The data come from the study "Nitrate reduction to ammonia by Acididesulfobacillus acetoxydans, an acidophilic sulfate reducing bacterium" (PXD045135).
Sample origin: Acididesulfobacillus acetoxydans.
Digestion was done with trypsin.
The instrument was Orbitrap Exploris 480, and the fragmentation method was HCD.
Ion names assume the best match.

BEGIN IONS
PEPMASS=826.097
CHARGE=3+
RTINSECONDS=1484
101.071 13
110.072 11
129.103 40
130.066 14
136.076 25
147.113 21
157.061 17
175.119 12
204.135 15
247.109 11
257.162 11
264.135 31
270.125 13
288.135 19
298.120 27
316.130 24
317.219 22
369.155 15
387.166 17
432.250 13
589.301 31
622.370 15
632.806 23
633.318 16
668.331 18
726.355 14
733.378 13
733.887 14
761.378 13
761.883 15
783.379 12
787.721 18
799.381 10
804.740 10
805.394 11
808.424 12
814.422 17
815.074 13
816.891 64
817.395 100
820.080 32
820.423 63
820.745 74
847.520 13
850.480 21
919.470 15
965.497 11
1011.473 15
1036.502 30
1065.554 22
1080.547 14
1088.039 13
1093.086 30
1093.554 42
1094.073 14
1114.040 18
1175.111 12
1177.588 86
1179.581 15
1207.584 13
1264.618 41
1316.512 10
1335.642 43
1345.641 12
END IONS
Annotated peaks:
y1: 147.113
y5: 622.370
y7: 847.520
y12 2+: 733.378
y15 2+: 919.470
y17 2+: 1036.502
b8: 1011.473
y1-H2O: 129.103
y2-H2O: 257.162
a1: 101.071
a2: 264.135
precursor-H2O 3+: 820.080
precursor-NH3 3+: 820.423
Imm-H: 110.072
Imm-Y: 136.076
Proposed peptide: QYLSFTRDPDYWGPKPHIQK [0.90]
Modified residues: none; Theoretical neutral mass: 2475.2335 Da; Share of listed intensity explained: 24%; Source protein: Oligopeptide-binding protein AppA (DEACI_0156, A0A8S0X2W0); Position in protein: 225-244; Species: Acididesulfobacillus acetoxydans; Residues the ladder does not order: Q1-L3, S4-F5, T6-D8, P9-G13, P14-K15, P16-Q19
Another precursor seems to contribute: EWASPDDYRVDLGK, 2+, precursor 825.89. Ions: y2 204.135, b2 316.130, y3 317.219, b3 387.166, y7 850.480, y10 1177.588, y11 1264.618